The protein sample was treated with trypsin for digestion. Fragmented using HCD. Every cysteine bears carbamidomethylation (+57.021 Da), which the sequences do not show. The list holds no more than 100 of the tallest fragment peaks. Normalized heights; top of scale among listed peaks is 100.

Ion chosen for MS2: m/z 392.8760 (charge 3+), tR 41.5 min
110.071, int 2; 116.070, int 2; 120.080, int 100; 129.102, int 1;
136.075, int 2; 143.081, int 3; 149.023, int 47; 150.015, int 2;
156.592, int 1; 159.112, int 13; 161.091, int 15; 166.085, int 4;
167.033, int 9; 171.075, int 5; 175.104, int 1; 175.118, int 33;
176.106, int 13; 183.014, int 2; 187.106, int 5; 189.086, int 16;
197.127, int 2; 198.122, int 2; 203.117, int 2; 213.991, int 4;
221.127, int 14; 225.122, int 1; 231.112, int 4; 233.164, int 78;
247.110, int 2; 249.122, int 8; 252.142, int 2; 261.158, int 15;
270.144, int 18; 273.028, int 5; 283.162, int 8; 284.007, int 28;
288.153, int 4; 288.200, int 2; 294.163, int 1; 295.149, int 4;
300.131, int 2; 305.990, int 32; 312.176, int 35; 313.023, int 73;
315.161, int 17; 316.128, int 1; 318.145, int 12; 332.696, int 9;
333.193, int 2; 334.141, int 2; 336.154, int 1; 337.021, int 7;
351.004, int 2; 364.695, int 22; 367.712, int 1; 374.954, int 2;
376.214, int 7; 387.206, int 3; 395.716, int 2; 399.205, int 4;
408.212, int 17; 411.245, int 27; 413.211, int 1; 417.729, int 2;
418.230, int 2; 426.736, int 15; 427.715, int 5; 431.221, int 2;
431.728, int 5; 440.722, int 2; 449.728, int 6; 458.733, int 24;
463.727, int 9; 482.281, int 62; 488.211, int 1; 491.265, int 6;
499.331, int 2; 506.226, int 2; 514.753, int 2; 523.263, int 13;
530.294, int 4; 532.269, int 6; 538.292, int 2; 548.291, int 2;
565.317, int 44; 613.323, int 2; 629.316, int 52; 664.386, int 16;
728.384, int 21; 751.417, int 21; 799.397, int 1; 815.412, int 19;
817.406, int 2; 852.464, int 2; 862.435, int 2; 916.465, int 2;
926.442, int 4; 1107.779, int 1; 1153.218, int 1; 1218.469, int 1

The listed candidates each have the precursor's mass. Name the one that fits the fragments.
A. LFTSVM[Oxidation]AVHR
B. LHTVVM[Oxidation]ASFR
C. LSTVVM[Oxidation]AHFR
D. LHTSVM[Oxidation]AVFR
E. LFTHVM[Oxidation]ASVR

LFTSVM[Oxidation]AVHR, candidate A.

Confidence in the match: very high, 99%
Interpreted peaks: 175.118 [y1], 312.176 [y2], 156.592 [y2++], 411.245 [y3], 482.281 [y4], 629.316 [y5], 315.161 [y5++], 728.384 [y6], 364.695 [y6++], 815.412 [y7], 408.212 [y7++], 916.465 [y8], 458.733 [y8++], 532.269 [y9++], 261.158 [b2], 295.149 [y2-NH3], 565.317 [y5-CH4SO], 283.162 [y5-CH4SO++], 664.386 [y6-CH4SO], 332.696 [y6-CH4SO++], 751.417 [y7-CH4SO], 376.214 [y7-CH4SO++], 399.205 [y7-H2O++], 852.464 [y8-CH4SO], 426.736 [y8-CH4SO++], 449.728 [y8-H2O++], 523.263 [y9-H2O++], 530.294 [b5-H2O], 233.164 [a2], 159.112 [int SV-CO], 161.091 [int TS-CO], 171.075 [int TS-H2O], 187.106 [int SV], 189.086 [int TS], 221.127 [int FT-CO], 231.112 [int FT-H2O], 247.110 [int VM[Oxidation]], 249.122 [int FT], 270.144 [int TSV-H2O], 288.153 [int TSV], 318.145 [int VM[Oxidation]A], 334.141 [int SVM[Oxidation]], 336.154 [int FTS], 110.071 [Imm-H], 120.080 [Imm-F]